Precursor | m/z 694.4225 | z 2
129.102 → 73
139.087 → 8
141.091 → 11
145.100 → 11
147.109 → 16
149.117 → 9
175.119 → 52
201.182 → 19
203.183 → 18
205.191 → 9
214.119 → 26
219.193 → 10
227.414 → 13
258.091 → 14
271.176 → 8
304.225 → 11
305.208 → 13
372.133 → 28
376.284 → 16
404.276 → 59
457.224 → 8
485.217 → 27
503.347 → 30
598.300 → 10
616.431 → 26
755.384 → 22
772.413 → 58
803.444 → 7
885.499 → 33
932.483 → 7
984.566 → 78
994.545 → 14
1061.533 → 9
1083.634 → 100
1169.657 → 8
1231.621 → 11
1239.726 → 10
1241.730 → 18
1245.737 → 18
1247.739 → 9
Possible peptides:
1) [iTRAQ8plex]-VVLPC[Carbamidomethyl]NLLR - 99%
Formula: C55[13C]7H110N17[15N]O15S | Theoretical neutral mass: 1386.8324 Da | Mass error: -1.4 ppm | Backbone bonds with an ion: 4 of 8 | Observed mass: 1386.830 Da
Explained peaks: y1 175.119, int PC[Carbamidomethyl] 258.091, y2-NH3 271.176, int PC[Carbamidomethyl]N 372.133, a1 376.284, b1 404.276, int LPC[Carbamidomethyl]N 485.217, b2 503.347, int PC[Carbamidomethyl]NLL 598.300, b3 616.431, y6-NH3 755.384, y6 772.413, y7 885.499, y8 984.566

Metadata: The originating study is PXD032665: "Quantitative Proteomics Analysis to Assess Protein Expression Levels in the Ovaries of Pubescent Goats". Species of origin: Capra hircus. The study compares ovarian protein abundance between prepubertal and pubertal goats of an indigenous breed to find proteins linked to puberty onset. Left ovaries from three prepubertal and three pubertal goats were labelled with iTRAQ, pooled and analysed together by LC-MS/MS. Conditions of this sample: strain: Anhui white goat; material: ovary; itraq mix: prepubertal and pubertal ovaries. The proteins underwent trypsin digestion. Spectra were acquired on Q Exactive HF.